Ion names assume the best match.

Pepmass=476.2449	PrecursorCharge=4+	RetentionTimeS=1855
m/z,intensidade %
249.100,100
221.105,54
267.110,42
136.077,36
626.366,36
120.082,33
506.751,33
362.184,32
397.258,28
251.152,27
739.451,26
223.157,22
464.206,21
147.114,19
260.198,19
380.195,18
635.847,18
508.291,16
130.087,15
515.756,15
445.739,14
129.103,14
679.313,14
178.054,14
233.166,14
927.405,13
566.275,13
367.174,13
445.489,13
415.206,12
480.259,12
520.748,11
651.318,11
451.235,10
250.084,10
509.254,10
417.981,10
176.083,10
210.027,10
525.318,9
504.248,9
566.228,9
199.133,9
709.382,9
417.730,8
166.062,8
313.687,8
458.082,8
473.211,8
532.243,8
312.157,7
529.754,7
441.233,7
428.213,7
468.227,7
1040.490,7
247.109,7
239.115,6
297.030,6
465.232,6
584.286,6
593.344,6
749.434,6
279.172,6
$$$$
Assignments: none made
Putative IDs: not identified
Measured neutral mass: 1900.950 Da

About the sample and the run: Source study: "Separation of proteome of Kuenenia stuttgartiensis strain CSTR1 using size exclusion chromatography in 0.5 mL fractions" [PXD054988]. Material from Candidatus Kuenenia stuttgartensis was analysed. Sample conditions: run type: fraction series; strain: CSTR1; material: cell extract; extract: size exclusion fraction F18 (0.5 mL); fraction: F18. Proteins were subjected to digestion with trypsin. Instrument: Orbitrap Fusion; fragmentation: HCD.